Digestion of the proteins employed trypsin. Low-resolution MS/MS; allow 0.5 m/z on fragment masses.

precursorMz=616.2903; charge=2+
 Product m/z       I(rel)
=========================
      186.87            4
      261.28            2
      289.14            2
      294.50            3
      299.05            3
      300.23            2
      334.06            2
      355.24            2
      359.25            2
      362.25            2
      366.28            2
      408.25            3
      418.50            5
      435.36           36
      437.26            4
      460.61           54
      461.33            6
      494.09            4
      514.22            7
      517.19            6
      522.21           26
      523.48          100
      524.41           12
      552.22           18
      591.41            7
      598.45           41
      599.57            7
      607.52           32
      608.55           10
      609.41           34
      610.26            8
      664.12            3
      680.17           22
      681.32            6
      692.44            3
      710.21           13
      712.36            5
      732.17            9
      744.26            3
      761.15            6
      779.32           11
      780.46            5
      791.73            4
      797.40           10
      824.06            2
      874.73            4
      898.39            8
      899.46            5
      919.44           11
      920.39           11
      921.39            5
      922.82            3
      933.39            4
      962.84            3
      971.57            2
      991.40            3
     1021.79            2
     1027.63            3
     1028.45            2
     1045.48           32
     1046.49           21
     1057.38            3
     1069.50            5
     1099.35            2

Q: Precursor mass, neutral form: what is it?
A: From (m/z − 1.00728) × 2 we get 1230.566 Da.

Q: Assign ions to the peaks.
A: 334.06 b3, 435.36 y3, 522.21 y4, 523.48 y8(2+), 552.22 b4, 591.41 y5-H2O, 607.52 precursor-H2O(2+), 609.41 y5, 610.26 y5+i, 680.17 y6, 681.32 y6+i, 710.21 b6, 779.32 b7-H2O, 780.46 b7-H2O+i, 797.40 b7, 898.39 y7, 899.46 y7+i, 1045.48 y8, 1046.49 y8+i, 1057.38 b9

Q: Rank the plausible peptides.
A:
  SVFW[+31.9898]ASSPYR	90%

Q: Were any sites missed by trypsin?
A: No site was missed.

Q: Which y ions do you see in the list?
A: y3, y4, y5, y6, y7 and y8.

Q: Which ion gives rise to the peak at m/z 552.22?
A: The ion at m/z 552.22 is b4, corresponding to the first 4 residues (SVFW), charge 1+.